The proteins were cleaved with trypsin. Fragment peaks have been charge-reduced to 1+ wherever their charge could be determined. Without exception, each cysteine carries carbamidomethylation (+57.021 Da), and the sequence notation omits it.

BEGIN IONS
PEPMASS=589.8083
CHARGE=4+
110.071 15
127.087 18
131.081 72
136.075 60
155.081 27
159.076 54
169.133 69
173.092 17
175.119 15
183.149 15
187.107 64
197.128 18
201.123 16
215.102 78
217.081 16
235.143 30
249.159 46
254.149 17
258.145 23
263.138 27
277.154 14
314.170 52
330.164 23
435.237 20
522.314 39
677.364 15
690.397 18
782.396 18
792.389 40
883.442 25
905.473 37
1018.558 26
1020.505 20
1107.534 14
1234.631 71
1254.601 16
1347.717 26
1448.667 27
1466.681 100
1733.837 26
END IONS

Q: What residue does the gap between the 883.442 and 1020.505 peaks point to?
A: The gap comes to 137.063. The residue that fits is histidine (H), residue mass 137.059.

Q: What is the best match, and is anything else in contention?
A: DVVLPVGPLPDFSHTMEPHLR (confidence 99%)

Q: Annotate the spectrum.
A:
- imm(H), 110.071
- y_1, 175.119
- a_2, 187.107
- b_2, 215.102
- internal PVG, 254.149
- b_3, 314.170
- y_4, 522.314
- y_6, 782.396
- y_7, 883.442
- y_8, 1020.505
- y_9, 1107.534
- y_10, 1254.601
- y_12-H2O, 1448.667
- y_12, 1466.681
- y_15, 1733.837

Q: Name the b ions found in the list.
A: b2 and b3.

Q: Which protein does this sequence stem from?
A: Ribosome assembly factor mrt4 (LOC118277504, A0A2H1W034, Spodoptera frugiperda), residues 134 to 154.

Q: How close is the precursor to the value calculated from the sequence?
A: We calculate m/z 589.8084, so the error is -0.2 ppm.